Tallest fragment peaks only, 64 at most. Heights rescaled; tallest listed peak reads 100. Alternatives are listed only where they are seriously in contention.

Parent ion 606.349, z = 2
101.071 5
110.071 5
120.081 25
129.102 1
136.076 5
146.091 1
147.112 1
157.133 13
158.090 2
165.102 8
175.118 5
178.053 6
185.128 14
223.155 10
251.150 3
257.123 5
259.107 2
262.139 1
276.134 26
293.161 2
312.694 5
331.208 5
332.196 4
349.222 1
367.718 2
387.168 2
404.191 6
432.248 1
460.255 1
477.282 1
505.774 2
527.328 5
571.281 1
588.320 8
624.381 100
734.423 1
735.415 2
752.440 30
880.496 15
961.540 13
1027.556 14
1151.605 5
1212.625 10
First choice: AIFQQPPVGVR
Conf.: 0.99
Other contenders: nothing close
Modified residues: none | Bond coverage: 7 of 10 | Precursor neutral mass: 1210.683 Da | Order not shown by the fragments: A1-I2, P7-V8, G9-V10
Annotated peaks: 101.071 immonium Q | 120.081 immonium F | 157.133 a2 | 158.090 y1-NH3 | 175.118 y1 | 185.128 b2 | 257.123 internal QQ | 276.134 internal FQ | 312.694 y6²⁺ | 331.208 y3 | 332.196 b3 | 404.191 internal FQQ | 460.255 b4 | 505.774 y9-NH3²⁺ | 527.328 y5 | 571.281 b5-NH3 | 624.381 y6 | 735.415 y7-NH3 | 752.440 y7 | 880.496 y8

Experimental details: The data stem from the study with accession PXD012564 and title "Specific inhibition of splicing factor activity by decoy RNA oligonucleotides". Organism(s): Homo sapiens. The sample: strain: HEK293; material: nuclear extract; extract: biotinylated RNA oligonucleotide pull-down. The proteins had been digested by trypsin. Note that the instrument was Q Exactive. Where isotope peaks gave a fragment's charge, it was converted to its singly charged m/z.